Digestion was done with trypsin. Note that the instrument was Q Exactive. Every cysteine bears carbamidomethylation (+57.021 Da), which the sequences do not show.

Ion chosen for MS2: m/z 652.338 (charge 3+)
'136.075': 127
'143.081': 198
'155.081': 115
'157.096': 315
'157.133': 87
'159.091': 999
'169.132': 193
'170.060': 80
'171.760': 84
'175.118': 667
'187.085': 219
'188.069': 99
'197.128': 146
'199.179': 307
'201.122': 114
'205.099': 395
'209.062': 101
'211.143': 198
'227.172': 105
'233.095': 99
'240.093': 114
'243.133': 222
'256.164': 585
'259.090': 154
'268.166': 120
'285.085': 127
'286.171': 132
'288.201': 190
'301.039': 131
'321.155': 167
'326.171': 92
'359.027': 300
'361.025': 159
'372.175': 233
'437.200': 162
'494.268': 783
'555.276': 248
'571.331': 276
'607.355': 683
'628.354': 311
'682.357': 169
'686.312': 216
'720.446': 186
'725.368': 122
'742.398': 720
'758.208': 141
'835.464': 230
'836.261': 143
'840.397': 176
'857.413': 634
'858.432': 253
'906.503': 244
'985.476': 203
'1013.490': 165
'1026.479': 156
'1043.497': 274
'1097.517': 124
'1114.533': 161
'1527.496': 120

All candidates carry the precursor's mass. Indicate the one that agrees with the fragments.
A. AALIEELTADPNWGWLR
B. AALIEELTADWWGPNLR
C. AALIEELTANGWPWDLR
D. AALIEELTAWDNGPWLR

Candidate D: AALIEELTAWDNGPWLR.

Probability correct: 99%
Fragment annotation:
  143.081 b(2)
  155.081 GP internal
  159.091 immonium W
  175.118 y(1)
  199.179 LI-CO internal
  227.172 LI internal
  243.133 IE internal
  256.164 b(3)
  259.090 EE internal
  286.171 y(4)++
  288.201 y(2)
  372.175 IEE internal
  571.331 y(4)
  628.354 y(5)
  725.368 y(6)-NH3
  742.398 y(6)
  840.397 y(7)-NH3
  857.413 y(7)
  1026.479 y(8)-NH3
  1043.497 y(8)
  1097.517 y(9)-NH3
  1114.533 y(9)